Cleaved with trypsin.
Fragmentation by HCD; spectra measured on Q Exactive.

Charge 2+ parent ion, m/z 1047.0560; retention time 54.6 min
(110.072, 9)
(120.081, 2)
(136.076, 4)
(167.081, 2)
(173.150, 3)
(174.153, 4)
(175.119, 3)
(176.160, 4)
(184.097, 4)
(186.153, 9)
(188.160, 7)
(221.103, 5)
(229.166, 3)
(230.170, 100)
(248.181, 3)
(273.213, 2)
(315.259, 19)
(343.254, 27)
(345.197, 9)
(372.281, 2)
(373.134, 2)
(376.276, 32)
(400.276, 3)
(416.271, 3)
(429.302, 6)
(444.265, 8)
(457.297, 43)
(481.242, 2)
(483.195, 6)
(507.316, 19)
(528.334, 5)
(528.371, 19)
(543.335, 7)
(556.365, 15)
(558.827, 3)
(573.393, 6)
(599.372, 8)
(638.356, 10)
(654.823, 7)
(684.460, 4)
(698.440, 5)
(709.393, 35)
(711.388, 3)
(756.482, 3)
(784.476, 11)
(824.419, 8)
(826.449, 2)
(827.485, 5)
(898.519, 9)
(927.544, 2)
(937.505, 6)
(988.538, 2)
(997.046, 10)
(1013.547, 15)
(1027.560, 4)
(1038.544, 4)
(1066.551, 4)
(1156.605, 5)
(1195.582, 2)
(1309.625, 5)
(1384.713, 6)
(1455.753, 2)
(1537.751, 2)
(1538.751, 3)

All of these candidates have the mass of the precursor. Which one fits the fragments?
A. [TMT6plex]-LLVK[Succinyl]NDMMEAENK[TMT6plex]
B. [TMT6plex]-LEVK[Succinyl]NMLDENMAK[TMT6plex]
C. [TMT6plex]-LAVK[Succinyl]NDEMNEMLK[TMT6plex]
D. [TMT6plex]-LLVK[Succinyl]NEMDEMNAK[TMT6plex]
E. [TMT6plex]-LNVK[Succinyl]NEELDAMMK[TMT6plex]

[TMT6plex]-LNVK[Succinyl]NEELDAMMK[TMT6plex], candidate E. Counting the matched b and y ions gives 2 for A, 2 for B, 2 for C, 2 for D and 19 for E.

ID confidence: highly likely
Fragment matches: 230.170 = cleaved tag, 315.259 = a1, 343.254 = b1, 373.134 = internal NEE, 376.276 = y1, 429.302 = a2, 457.297 = b2, 507.316 = y2, 528.371 = a3, 556.365 = b3, 638.356 = y3, 709.393 = y4, 756.482 = a4, 784.476 = b4, 824.419 = y5, 898.519 = b5, 937.505 = y6, 1027.560 = b6, 1038.544 = p-NH3^2, 1066.551 = y7, 1156.605 = b7, 1195.582 = y8, 1309.625 = y9, 1384.713 = b9, 1455.753 = b10, 1537.751 = y10, 1538.751 = y10 13C